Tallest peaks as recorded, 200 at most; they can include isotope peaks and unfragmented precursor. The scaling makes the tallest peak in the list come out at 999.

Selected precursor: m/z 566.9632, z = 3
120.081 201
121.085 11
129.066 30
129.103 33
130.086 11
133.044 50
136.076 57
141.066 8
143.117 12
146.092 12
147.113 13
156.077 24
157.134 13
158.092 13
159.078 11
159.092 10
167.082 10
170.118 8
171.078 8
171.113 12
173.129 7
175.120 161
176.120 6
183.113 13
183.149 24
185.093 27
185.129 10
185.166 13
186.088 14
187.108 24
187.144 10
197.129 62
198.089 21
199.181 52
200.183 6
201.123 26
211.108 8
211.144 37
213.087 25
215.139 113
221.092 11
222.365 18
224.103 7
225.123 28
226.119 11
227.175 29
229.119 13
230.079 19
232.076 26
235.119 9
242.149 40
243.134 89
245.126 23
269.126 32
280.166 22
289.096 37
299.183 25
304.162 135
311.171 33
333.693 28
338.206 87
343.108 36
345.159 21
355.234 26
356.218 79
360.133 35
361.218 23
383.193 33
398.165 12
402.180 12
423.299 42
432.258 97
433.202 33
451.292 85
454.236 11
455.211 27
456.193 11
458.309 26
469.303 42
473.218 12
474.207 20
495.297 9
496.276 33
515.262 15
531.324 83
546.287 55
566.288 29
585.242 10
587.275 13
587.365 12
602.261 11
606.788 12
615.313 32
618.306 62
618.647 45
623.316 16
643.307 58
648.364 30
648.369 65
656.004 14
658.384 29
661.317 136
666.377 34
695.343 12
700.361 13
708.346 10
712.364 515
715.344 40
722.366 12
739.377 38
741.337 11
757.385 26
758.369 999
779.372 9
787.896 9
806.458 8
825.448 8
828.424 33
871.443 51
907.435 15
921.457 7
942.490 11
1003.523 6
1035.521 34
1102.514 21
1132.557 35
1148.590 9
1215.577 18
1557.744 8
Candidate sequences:
1. EILIQC(cam)ALPS(fo)LEER: very likely
Monoisotopic mass: 1697.8658 Da; Matched intensity: 54%; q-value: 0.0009; Source protein: Biotin carboxylase (SMACR_09567, A0A8S8ZG96); Position in protein: 1021-1034; Species: Sordaria macrospora; Precursor neutral mass: 1697.868 Da; Stretches of unproven order: E1-I2
Fragment ions: imm. C(cam) (133.044); int. AL-CO (157.134); y1-NH3 (158.092); y1 (175.120); int. LP-CO (183.149); int. PS(fo)-CO (185.093); int. AL (185.129); int. IL-CO (199.181); int. IL-CO isotope (200.183); int. S(fo)L-CO (201.123); int. S(fo)L-H2O (211.108); int. LP (211.144); int. PS(fo) (213.087); a2 (215.139); b2-H2O (225.123); int. IL (227.175); int. S(fo)L (229.119); int. C(cam)A (232.076); int. IQ (242.149); b2 (243.134); int. QC(cam) (289.096); y2 (304.162); b3-H2O (338.206); int. C(cam)AL (345.159); int. LIQ (355.234); b3 (356.218); int. QC(cam)A (360.133); int. IQC(cam) (402.180); y3 (433.202); b4-H2O (451.292); int. PS(fo)LE (455.211); b4 (469.303); int. IQC(cam)A (473.218); int. LIQC(cam) (515.262); y4 (546.287); y10-H2O^2 (606.788); y5-H2O (643.307); y5 (661.317); b6-H2O (739.377); y6-NH3 (741.337); b6 (757.385); y6 (758.369); b7 (828.424); y7 (871.443); y8 (942.490); y9 (1102.514)

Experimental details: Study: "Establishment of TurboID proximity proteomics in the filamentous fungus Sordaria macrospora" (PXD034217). The sample analysed here came from Sordaria macrospora. The peptides result from digestion with trypsin. Measurements were performed with Q Exactive HF as the instrument. Fragment m/z values are singly charged equivalents where a charge could be assigned, and as recorded otherwise.